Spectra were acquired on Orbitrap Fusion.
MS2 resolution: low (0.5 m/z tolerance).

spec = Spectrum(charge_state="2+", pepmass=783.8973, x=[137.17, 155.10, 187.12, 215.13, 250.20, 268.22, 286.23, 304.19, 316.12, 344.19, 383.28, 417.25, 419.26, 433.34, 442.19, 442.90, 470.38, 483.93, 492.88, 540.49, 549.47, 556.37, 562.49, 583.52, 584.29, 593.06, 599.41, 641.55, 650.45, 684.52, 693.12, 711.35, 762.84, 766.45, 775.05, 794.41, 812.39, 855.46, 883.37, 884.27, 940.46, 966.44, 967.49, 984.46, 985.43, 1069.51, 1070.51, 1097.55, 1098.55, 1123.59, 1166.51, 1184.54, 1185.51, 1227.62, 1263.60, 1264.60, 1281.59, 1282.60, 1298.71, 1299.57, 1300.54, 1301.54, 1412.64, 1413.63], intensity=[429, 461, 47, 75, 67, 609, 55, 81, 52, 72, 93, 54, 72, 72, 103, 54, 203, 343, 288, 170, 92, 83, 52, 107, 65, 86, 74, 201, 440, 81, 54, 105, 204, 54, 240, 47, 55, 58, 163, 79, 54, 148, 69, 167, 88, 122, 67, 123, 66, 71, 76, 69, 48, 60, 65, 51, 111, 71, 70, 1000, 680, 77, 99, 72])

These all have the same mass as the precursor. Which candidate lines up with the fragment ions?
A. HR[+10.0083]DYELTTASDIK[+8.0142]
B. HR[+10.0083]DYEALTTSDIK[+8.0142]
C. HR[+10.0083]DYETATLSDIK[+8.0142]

C, that is, HR[+10.0083]DYETATLSDIK[+8.0142].

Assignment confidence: 0.99
Matched peaks: 155.10 (y1+); 268.22 (y2+); 383.28 (y3+); 470.38 (y4+); 583.52 (y5+); 684.52 (y6+); 1263.60 (y11+); 304.19 (b2+); 419.26 (b3+); 711.35 (b5+); 812.39 (b6+); 883.37 (b7+); 442.19 (b7++); 984.46 (b8+); 492.88 (b8++); 1097.55 (b9+); 549.47 (b9++); 1184.54 (b10+); 593.06 (b10++); 1299.57 (b11+); 650.45 (b11++); 1412.64 (b12+); 137.17 (y1-H2O+); 250.20 (y2-H2O+); 286.23 (b2-H2O+); 794.41 (b6-H2O+); 966.44 (b8-H2O+); 483.93 (b8-H2O++); 1166.51 (b10-H2O+); 1281.59 (b11-H2O+); 855.46 (a7+); 1069.51 (a9+); 775.05 (precursor-H2O++); 884.27 (b7+ 13C); 985.43 (b8+ 13C); 1098.55 (b9+ 13C); 1185.51 (b10+ 13C); 1264.60 (y11+ 13C); 1300.54 (b11+ 13C); 1413.63 (b12+ 13C)